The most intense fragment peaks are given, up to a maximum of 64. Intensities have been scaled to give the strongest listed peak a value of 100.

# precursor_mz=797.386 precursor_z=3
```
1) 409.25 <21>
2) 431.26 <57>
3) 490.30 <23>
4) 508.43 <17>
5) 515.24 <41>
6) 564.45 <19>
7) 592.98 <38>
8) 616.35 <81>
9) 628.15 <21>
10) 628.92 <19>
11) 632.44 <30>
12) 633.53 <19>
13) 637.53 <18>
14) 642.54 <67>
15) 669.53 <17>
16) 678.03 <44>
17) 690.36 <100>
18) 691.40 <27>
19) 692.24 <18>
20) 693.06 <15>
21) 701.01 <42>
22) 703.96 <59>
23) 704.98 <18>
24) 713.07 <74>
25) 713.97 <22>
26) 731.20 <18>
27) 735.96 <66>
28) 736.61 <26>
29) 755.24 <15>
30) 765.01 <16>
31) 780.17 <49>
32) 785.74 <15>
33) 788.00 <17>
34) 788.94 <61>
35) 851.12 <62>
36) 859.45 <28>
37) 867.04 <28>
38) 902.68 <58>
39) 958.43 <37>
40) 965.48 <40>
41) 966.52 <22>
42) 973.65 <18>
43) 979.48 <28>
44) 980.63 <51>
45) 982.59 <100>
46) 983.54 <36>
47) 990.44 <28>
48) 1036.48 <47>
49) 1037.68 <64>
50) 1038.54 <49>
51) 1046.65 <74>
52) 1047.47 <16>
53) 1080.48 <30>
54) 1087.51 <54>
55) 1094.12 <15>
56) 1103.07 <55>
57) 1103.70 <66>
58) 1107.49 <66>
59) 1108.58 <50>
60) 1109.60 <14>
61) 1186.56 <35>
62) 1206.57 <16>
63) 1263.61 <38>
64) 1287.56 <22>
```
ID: GKLQC[Carbamidomethyl]ANFAHGVAAC[Carbamidomethyl]DGSDKQR [near certain]
Chemical formula: C97H156N34O33S2
Calculated mass: 2389.1015 Da
Bond coverage: 14 of 21
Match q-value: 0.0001
Measured neutral mass: 2389.136 Da
Annotated peaks: 431.26 is y3 | 690.36 is y6 | 965.48 is y8 | 1036.48 is y9 | 1107.49 is y10 | 1206.57 is y11 | 1263.61 is y12 | 632.44 is y12++ | 701.01 is y13++ | 736.61 is y14++ | 867.04 is y16++ | 902.68 is y17++ | 982.59 is y18++ | 1046.65 is y19++ | 1103.07 is y20++ | 990.44 is b9 | 564.45 is b10++ | 592.98 is b11++ | 642.54 is b12++ | 678.03 is b13++ | 851.12 is b16++ | 980.63 is b19++ | 1094.12 is y20-H2O++ | 409.25 is b4-H2O | 973.65 is y18-H2O++ or b9-NH3 | 691.40 is y6 isotope | 966.52 is y8 isotope

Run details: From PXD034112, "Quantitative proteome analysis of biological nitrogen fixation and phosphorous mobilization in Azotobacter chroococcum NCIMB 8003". Recorded for this sample: organism: Azotobacter chroococcum; strain: NCIMB 8003; material: cells. The peptides come from proteins digested with trypsin. Measured on Orbitrap Fusion (CID). Fragment m/z values are accurate only to about 0.5.